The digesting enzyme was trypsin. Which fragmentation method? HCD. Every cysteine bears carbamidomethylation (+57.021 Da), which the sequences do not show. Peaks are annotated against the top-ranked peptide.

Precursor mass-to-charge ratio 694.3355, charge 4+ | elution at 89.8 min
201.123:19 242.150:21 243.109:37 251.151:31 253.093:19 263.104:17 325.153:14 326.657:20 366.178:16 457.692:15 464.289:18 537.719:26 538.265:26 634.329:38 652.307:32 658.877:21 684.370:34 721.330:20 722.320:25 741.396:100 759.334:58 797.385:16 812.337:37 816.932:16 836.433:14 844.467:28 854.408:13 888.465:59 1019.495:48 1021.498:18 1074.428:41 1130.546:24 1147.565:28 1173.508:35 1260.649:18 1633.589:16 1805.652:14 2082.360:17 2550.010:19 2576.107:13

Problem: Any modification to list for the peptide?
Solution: No.

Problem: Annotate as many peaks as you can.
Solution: y4 464.289, y6 684.370, y7 741.396, y8 888.465, y10 1147.565, y11 1260.649, b2 251.151, b5 538.265, b6 652.307, b6^2+ 326.657, b7 812.337, b9 1074.428, b9^2+ 537.719, b10 1173.508, b13^2+ 722.320, y10-17 1130.546, int. LQ 242.150, int. NGA 243.109, int. FD 263.104

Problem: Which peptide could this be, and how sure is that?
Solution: LHATDNCFDVVNGALQMFGGYGFLK
Confidence in the match: 0.99